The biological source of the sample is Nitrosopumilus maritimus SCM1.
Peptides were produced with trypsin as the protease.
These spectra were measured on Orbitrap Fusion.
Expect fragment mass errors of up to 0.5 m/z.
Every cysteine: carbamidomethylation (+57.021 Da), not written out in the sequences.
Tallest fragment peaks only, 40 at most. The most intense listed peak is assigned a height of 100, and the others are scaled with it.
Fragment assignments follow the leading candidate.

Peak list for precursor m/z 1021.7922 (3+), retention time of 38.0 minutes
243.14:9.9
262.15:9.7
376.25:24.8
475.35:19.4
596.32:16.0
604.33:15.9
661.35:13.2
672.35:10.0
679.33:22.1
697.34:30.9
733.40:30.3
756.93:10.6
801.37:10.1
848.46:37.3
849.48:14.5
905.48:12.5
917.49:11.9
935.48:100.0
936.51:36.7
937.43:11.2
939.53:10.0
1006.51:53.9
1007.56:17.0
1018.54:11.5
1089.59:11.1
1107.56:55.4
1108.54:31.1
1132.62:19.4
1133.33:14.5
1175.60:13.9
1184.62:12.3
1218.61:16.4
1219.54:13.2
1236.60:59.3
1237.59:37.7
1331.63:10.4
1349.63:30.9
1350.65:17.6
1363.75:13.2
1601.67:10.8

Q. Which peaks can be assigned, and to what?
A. 935.48 y8, 1236.60 y11, 1107.56 y10, 1006.51 y9, 1237.59 y11 13C, 848.46 y7, 936.51 y8 13C, 1349.63 y12, 697.34 b6, 733.40 y6, 376.25 y3, 679.33 b6-H2O, 475.35 y4, 1350.65 y12 13C, 1007.56 y9 13C, 1218.61 y11-H2O, 596.32 b5, 604.33 y5, 849.48 y7 13C, 905.48 b17-H2O^2, 917.49 y8-H2O, 1089.59 y10-H2O, 1601.67 b15, 756.93 b14-H2O^2, 1331.63 y12-H2O, 801.37 b15^2, 262.15 y2

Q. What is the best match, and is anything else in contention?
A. TSYDETPSTEFNSAALLETASDEEVNSR
Confidence: secure, 99%